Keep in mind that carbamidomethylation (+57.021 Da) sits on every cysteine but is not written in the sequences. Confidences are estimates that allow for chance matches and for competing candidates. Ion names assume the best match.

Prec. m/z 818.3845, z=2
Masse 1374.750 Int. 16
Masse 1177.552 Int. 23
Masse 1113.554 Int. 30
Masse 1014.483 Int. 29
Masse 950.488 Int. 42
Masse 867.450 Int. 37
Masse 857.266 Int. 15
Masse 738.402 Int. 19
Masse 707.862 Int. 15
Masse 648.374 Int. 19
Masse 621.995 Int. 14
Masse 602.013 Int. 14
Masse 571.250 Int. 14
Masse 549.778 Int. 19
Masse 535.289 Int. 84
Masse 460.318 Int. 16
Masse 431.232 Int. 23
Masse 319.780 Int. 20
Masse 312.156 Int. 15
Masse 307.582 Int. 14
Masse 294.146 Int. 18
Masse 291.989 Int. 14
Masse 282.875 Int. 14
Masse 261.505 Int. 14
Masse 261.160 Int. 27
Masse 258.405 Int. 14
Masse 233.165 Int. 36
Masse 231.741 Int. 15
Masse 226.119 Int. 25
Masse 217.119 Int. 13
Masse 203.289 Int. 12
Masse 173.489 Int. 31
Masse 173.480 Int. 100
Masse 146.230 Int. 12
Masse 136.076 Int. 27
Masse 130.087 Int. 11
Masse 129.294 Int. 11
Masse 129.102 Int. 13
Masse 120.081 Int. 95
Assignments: 460.318 y(4), 738.402 y(6), 867.450 y(7), 1014.483 y(8), 1177.552 y(9), 312.156 b(3), 129.102 y(1)-H2O, 130.087 y(1)-NH3, 950.488 y(8)-CH4SO, 1113.554 y(9)-CH4SO, 294.146 b(3)-H2O, 120.081 imm F, 136.076 imm Y
Proposed peptides:
- [Gln->pyro-Glu]-QTVFYM[Oxidation]EDYLTVK [very strong]
Modified residues: cyclisation to pyroglutamate on the N-terminus and oxidation on M6
Molecular formula: C76H110N14O24S
Calculated monoisotopic mass: 1634.7538 Da
Intensity explained: 38%
Cleavages seen: 6 of 12
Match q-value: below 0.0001
Species: Homo sapiens

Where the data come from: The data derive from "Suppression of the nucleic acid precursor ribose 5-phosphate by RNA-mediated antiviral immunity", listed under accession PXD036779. Sample species: Homo sapiens. Conditions of this sample: strain: HEK293 (PKR suppressed); material: cells; time: 48 h after transfection; extract: GFP-Trap pull-down, tryptic digest. Digestion of the proteins employed trypsin. Data acquired on Orbitrap Fusion.